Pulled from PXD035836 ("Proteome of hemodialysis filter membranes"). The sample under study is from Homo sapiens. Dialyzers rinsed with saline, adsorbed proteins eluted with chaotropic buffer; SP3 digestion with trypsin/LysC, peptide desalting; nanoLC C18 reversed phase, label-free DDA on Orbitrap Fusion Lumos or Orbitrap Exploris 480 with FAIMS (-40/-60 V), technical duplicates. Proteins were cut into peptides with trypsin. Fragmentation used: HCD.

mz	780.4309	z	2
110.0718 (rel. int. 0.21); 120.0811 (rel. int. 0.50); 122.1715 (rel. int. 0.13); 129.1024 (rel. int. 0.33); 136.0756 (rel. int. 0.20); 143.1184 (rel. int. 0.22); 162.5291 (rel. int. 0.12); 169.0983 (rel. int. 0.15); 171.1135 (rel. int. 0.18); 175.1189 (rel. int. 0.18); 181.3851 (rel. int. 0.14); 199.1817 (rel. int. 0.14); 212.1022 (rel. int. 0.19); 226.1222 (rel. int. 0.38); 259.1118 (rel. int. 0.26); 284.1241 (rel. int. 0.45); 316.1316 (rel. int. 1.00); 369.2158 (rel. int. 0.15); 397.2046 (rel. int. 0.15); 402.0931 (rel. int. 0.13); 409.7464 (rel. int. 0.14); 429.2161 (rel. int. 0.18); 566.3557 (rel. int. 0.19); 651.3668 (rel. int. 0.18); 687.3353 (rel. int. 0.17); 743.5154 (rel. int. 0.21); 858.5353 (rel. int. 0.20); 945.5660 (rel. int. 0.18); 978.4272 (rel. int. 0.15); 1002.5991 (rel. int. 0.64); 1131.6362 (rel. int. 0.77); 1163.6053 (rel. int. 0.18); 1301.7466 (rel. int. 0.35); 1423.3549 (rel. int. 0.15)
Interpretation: [+27.9949]-MVGLEGSDKLTILR, probability 70%
Fragment annotation:
143.1184 internal-GL-CO
171.1135 internal-GL
175.1189 y1+
259.1118 b2+
316.1316 b3+
429.2161 b4+
651.3668 y12++
743.5154 y6+
858.5353 y7+
945.5660 y8+
1002.5991 y9+
1131.6362 y10+
1301.7466 y12+